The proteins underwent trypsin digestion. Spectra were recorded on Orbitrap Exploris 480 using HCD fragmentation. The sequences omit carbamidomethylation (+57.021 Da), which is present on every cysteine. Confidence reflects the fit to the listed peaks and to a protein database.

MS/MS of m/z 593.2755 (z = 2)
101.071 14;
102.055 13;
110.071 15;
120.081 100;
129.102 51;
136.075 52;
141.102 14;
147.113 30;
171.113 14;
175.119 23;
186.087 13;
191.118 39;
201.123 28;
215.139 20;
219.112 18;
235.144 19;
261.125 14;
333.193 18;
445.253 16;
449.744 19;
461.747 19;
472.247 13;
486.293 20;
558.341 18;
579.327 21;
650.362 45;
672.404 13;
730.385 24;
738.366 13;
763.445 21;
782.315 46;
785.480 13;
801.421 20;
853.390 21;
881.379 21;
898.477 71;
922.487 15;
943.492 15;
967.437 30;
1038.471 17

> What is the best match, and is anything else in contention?
FANDLEDYAK
Reliability: confident

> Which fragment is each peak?
102.055 immonium E; 120.081 immonium F; 129.102 y1-H2O; 136.075 immonium Y; 147.113 y1; 191.118 a2; 201.123 y2-NH3; 219.112 b2; 738.366 y6; 853.390 y7; 967.437 y8; 1038.471 y9
Probable second peptide in the scan: HLGPDM(+15.99)DVPAGDIGVGGR [z=3] - 175.119 y1; 445.253 y5; 730.385 y8; 782.315 b7; 801.421 y9; 881.379 b8; 898.477 y10